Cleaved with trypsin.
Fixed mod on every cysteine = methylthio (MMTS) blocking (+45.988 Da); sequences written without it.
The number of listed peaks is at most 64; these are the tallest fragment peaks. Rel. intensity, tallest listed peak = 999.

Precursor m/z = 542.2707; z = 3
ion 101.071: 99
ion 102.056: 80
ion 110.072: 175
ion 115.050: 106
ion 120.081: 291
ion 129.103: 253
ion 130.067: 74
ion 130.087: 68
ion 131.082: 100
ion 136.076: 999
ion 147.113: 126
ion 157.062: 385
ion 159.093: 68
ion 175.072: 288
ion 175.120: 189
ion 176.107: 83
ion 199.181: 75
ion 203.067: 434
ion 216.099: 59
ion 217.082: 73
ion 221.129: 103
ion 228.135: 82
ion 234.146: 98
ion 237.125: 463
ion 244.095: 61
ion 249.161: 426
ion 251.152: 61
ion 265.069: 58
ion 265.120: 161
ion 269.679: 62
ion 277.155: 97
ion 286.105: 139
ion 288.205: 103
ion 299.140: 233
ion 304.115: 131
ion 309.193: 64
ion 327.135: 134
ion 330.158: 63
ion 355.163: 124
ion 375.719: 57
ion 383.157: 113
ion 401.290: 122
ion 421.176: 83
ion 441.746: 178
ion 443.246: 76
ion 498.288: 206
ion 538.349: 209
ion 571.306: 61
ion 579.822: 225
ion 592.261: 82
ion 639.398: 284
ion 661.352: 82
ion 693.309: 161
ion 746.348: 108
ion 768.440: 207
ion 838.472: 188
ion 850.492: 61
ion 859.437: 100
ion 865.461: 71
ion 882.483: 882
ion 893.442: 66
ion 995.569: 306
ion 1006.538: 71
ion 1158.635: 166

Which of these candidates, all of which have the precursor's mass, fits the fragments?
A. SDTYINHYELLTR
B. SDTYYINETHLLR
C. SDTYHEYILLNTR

B; SDTYYINETHLLR.

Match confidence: very high, 99%
Fragment ions: 102.06 -> E immonium; 110.07 -> H immonium; 136.08 -> Y immonium; 175.07 -> a2; 175.12 -> y1; 203.07 -> b2; 216.10 -> internal NE-CO; 217.08 -> internal DT; 228.14 -> internal IN; 237.13 -> internal TY-CO; 244.10 -> internal NE; 249.16 -> internal YI-CO; 251.15 -> internal HL; 265.12 -> internal TY; 269.68 -> y4^2; 277.16 -> internal YI; 286.11 -> b3-H2O; 288.21 -> y2; 299.14 -> internal YY-CO; 304.12 -> b3; 327.14 -> internal YY; 375.72 -> y6-H2O^2; 401.29 -> y3; 441.75 -> y7^2; 498.29 -> y8^2; 538.35 -> y4; 571.31 -> y9-NH3^2; 579.82 -> y9^2; 639.40 -> y5; 661.35 -> y10^2; 768.44 -> y6; 865.46 -> y7-NH3; 882.48 -> y7; 995.57 -> y8; 1158.64 -> y9